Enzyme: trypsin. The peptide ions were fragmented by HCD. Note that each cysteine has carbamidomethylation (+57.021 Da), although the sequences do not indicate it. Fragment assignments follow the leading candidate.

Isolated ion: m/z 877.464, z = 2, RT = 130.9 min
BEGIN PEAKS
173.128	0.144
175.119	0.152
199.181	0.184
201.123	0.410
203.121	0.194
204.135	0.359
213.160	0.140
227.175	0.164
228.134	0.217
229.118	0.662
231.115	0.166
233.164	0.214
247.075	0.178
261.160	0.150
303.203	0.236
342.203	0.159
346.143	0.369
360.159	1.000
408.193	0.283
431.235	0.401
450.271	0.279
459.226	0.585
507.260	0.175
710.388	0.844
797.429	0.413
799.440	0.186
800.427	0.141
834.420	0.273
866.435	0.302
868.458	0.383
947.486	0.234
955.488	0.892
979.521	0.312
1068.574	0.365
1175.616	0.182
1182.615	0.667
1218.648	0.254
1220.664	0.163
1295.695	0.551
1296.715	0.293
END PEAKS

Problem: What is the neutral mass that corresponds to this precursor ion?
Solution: 1752.913 Da, i.e. (m/z − 1.00728) × 2.

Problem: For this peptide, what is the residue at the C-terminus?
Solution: Lysine, symbol K.

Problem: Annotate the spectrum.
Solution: y2 +GK (204.135); y3 +V (303.203); y4 +F (450.271); y6 +PY (710.388); y8 +AS (868.458); y9 +S (955.488); y10 +L (1068.574); y11 +N (1182.615); y12 +I (1295.695); b2 +ID (229.118); b3 +M (360.159); b4 +V (459.226); b7 +INL (799.440); a2 (201.123); a4 (431.235); internal-MV-CO (203.121); internal-VI (213.160); internal-IN (228.134); internal-MV (231.115); internal-DM (247.075); internal-DMV (346.143); internal-PYF (408.193); internal-PYFV (507.260)

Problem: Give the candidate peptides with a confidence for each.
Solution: IDMVINLSASPYFVGK, probability 99%

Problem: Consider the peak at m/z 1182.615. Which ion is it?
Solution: You are looking at y11 at m/z 1182.615, which corresponds to the last 11 residues (NLSASPYFVGK), charge 1+.

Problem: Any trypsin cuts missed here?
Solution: Zero missed sites.

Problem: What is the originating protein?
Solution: Glutamine-dependent NAD(+) synthetase (nadE, A0A1Z3N3V3, Bdellovibrio bacteriovorus), residues 178 to 193.

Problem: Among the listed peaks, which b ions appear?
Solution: b2, b3, b4 and b7.